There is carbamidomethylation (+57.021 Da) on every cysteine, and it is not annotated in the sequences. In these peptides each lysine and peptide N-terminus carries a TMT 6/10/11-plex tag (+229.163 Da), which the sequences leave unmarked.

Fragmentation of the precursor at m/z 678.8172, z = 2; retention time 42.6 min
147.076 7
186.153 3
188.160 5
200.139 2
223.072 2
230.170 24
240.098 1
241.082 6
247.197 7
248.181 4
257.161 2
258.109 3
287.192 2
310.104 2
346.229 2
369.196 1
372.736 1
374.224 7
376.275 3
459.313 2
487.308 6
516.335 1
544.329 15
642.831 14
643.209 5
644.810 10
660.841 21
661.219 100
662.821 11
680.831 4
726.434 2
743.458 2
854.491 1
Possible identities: {"GSLGIS[Phospho]QEEQ": "high"}
Mods: phosphorylation on S6
Elemental formula: C50[13C]4H91N13[15N]O24P
Share of listed intensity explained: 26%
Cleavages seen: 5 of 9
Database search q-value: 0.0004
Species: Homo sapiens
Order taken from the database: I5-E9
Assignments: y1 +Q 147.076, b1 +G 287.192, b2 +S 374.224, b3 +L 487.308, b4 +G 544.329, y2-H2O 258.109, b6-H3PO4 726.434, b7-H3PO4 854.491, a2 346.229, a3 459.313, a4 516.335, cleaved tag 230.170

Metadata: Species: Homo sapiens. Experimental condition: strain: SGBS; material: preadipocyte cells; extract: TiO2-enriched phosphopeptides; multiplexed conditions: control and GPR146 knockdown, 3 replicates each. For digestion, trypsin was used. Fragmentation was carried out by HCD, with Orbitrap Fusion Lumos as the instrument.